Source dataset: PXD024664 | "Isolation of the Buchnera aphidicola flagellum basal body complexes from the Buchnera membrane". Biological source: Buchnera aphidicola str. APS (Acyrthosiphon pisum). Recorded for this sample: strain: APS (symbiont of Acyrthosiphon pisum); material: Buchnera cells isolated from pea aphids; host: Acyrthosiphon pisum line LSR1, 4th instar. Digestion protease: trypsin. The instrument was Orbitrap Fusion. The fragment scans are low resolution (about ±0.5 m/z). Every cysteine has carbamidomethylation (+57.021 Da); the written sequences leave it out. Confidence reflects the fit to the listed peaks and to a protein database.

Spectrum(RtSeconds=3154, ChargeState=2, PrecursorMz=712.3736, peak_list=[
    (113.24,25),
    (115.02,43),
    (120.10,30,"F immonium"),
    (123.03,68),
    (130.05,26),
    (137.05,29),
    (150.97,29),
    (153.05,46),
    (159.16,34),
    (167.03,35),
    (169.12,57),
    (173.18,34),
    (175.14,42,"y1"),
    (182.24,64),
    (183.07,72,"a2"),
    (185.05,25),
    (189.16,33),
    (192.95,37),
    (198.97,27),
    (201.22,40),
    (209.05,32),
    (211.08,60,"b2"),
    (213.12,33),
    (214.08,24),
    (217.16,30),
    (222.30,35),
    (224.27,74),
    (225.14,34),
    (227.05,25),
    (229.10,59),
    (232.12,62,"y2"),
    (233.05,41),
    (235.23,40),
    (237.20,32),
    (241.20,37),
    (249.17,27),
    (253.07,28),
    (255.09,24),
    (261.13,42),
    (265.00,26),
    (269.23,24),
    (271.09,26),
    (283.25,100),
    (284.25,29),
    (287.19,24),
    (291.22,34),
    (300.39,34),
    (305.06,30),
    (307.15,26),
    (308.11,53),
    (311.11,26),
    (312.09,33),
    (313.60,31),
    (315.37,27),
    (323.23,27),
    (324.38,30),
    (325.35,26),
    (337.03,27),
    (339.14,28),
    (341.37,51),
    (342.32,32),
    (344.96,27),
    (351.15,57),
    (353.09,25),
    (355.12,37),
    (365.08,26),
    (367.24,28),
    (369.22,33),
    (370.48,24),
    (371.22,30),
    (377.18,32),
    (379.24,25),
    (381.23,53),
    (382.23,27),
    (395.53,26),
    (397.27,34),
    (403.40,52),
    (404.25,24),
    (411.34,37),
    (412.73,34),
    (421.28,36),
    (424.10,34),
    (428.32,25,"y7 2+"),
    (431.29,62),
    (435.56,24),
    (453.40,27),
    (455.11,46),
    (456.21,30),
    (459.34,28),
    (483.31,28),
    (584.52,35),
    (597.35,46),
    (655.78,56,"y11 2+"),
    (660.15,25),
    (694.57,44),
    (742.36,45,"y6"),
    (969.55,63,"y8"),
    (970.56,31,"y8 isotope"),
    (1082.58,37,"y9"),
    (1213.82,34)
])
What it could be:
* LPMINIFTFDGR - 90%
Molecular formula: C66H102N16O17S
Calculated monoisotopic mass: 1422.7330 Da
Explained intensity: 14%
Protein match: Valine--tRNA ligase (valS, P57447)
Residues: 295-306
Neutral mass: 1422.733 Da
Stretches of unproven order: F7-D10